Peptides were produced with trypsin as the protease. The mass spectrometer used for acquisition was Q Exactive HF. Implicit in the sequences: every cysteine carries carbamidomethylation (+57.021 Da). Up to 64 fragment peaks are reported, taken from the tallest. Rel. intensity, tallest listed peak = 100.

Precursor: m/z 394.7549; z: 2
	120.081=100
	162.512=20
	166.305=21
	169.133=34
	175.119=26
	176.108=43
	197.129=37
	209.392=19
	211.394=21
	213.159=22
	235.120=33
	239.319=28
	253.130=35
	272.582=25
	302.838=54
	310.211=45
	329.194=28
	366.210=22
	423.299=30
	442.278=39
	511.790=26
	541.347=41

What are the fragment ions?
y2-H2O+ = 235.120 | y2+ = 253.130 | b3+ = 310.211 | y3+ = 366.210 | b4+ = 423.299

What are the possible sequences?
IPVLLHP
Confidence: fairly confident

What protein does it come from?
4-diphosphocytidyl-2-C-methyl-D-erythritol kinase (ispE, B4EVR4, Proteus mirabilis), residues 285 to 291.

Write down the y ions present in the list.
y2 and y3.

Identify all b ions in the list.
b3 and b4.